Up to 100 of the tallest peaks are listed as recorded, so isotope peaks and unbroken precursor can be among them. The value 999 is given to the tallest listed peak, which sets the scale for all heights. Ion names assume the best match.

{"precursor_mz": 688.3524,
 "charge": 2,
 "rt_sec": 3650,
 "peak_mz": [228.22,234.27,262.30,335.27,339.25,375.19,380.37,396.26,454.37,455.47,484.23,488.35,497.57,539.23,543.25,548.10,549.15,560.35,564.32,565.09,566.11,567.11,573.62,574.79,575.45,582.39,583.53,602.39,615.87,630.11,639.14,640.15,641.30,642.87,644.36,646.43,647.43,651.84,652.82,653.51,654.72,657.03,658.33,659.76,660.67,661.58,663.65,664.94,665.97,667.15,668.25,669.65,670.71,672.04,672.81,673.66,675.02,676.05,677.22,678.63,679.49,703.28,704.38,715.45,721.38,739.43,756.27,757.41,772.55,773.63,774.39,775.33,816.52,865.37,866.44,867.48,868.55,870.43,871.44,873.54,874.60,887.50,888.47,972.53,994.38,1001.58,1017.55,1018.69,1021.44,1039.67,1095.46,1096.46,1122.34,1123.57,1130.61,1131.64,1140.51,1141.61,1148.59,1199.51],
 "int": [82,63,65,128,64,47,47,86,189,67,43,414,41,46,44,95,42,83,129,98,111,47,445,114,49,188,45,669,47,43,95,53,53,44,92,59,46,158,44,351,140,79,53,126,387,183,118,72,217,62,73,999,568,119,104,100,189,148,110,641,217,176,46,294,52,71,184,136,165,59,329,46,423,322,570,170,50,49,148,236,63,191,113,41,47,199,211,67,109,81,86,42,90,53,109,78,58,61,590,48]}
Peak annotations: 262.30 [y2], 488.35 [y4], 602.39 [y5], 715.45 [y6], 816.52 [y7], 887.50 [y8], 1001.58 [y9], 1148.59 [y10], 639.14 [y11^2+], 228.22 [b2], 375.19 [b3], 560.35 [b5], 774.39 [b7], 1130.61 [y10-H2O], 543.25 [b5-NH3], 644.36 [b6-NH3], 871.44 [b8-NH3], 775.33 [b7 M+1]
Assignment: VQFNATINPESR, 99%
Elemental formula: C59H94N18O20; Precursor mass error: +0.8 ppm; Bond coverage: 9 of 11; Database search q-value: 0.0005; Organism: Saccharomyces cerevisiae; Neutral mass: 1374.690 Da; Residues the ladder does not order: P9-E10, S11-R12

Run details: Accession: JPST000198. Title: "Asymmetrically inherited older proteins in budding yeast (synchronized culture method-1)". Origin (species): Saccharomyces cerevisiae. Experimental condition: material: mother cells; treatment: alpha-factor synchronization; time: one cell cycle after G1 release; fraction: fraction 11. Proteins were digested with trypsin. MS instrument: LTQ Orbitrap. MS2 resolution: low (0.5 m/z tolerance).